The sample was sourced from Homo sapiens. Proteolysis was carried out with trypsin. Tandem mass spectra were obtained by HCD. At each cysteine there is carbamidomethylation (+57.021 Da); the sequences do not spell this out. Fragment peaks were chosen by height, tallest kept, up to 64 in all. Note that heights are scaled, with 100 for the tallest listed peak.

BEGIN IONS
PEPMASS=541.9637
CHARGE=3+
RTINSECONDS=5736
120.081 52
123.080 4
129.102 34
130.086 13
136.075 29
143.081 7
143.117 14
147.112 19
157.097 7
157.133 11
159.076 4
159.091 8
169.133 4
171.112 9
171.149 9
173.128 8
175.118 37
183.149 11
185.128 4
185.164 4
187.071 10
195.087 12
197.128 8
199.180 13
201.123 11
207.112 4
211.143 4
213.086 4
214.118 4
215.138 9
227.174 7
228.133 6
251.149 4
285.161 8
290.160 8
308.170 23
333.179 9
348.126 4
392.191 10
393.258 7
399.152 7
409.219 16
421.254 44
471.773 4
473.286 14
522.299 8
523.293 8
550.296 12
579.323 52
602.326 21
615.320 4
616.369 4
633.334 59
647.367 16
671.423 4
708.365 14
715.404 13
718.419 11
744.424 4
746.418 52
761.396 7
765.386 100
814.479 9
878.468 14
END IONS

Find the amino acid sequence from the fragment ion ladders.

In neutral form, the 3+ precursor at m/z 541.9637 has a mass of 1622.869 Da.

y-ion series, C-terminus onward, starting at 19.018 (water plus a proton):
y1 175.118: +156.100 = R
y3 409.219: +234.101 = tentatively A + Y, or F + S, or H + P, order unknown
y4 522.299: +113.080 = L/I
y5 579.323: +57.024 = G
y6 708.365: +129.042 = E
y7 765.386: +57.021 = G
y8 878.468: +113.082 = L/I
What is left from the last y ion to MH+: 745.41 = an unassigned stretch

b series (read from the N-terminus; start 1.007, a proton):
b2 195.087: +194.080 = tentatively G + H, order unknown
b3 308.170: +113.083 = L/I
b4 421.254: +113.084 = L/I
b6 633.334: +212.080 = tentatively D + P, order unknown
b7 746.418: +113.084 = L/I

From these steps alone: [gap 194.080]LL[gap 212.080]LLGEGL[gap 234.101]R. Mass does not tell L from I, so L stands for either.

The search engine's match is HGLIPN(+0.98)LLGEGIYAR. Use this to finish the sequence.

194.080 Da is HG, whose residues add up to 194.080.
212.080 Da is PN(+0.98), whose residues add up to 212.080.
234.101 Da is YA, whose residues add up to 234.100.
Peptide mass: 1622.878 Da (calculated).

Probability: 99%
Peak annotations:
765.386,y7
633.334,b6
579.323,y5
746.418,b7
421.254,b4
175.118,y1
136.075,Y immonium
308.170,b3
602.326,y11(2+)
409.219,y3
878.468,y8
708.365,y6
143.117,int GL-CO
199.180,int LI-CO
715.404,y13(2+)
195.087,b2
718.419,a7
183.149,int IP-CO
187.071,int GE
392.191,y3-NH3
171.112,int GL
522.299,y4
290.160,b3-H2O
393.258,a4
227.174,int LI
159.076,int GE-CO
213.086,int PN(+0.98)
615.320,b6-H2O
211.143,int IP